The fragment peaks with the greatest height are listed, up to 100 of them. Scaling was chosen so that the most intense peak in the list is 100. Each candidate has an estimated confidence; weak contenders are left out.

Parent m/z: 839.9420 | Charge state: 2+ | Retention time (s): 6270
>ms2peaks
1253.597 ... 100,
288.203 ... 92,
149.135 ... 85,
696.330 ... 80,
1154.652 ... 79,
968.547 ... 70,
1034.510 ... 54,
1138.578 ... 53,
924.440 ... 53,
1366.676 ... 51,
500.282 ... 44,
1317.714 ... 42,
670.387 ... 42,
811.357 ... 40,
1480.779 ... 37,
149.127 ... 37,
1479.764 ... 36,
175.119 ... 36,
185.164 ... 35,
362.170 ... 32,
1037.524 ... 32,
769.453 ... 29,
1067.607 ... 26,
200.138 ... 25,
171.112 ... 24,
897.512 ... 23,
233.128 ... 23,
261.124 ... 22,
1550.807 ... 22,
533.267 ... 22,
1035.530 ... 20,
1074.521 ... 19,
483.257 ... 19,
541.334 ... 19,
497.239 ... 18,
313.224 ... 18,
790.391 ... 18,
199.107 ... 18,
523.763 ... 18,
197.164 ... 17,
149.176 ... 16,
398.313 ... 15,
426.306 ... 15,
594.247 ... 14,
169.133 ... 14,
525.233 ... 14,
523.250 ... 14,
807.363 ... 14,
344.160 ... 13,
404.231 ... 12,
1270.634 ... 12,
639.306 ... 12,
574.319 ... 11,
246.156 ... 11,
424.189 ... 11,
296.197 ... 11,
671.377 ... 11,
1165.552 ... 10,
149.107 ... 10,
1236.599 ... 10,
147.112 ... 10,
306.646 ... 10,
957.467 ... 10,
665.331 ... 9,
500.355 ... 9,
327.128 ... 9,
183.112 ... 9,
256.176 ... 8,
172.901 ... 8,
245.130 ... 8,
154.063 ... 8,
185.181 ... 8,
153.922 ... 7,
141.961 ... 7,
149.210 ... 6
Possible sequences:
  TPYYSVAQVGIPDLR	99%
PTMs: none | Elemental formula: C77H119N19O23 | Backbone bonds with an ion: 10 of 14 | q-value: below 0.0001 | Protein: Vacuolar fusion protein MON1 homolog A (MON1A, Q86VX9) | Precursor neutral mass: 1677.869 Da
Assigned peaks: y1 (175.119), y2 (288.203), y4 (500.282), y6 (670.387), y7 (769.453), y8 (897.512), y9 (968.547), y11 (1154.652), y12 (1317.714), y13 (1480.779), b2 (199.107), b3 (362.170), b4 (525.233), y4-NH3 (483.257), b3-H2O (344.160), a2 (171.112), a4 (497.239), int(PYY) (424.189)
Likely also present: KALIDTLLDGYETAR, 2+, precursor 839.95. Ions: b2 (200.138), y2 (246.156), b3 (313.224), b4 (426.306), b5 (541.334), y5 (639.306), y6 (696.330), y7 (811.357), y8 (924.440), y9 (1037.524), y10 (1138.578), y11 (1253.597), y12 (1366.676), y13 (1479.764), y14 (1550.807)

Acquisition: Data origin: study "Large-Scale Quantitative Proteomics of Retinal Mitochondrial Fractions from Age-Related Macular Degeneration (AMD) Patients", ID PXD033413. Organism: Homo sapiens. Label-free quantitative proteomics of organelle (mitochondria)-enriched fractions of retinal pigment epithelium from human donor eyes, comparing donors without AMD (Minnesota Grading System stage 1) with donors with early AMD (stage 2). The aim is to find dysregulation of the RPE mitochondrial proteome during the transition from healthy aging to early AMD. Recorded for this sample: material: retinal pigment epithelium, organelle-enriched fraction; clinical group: no AMD (Minnesota Grading System stage 1). Digest: trypsin. Acquired on Orbitrap Fusion Lumos.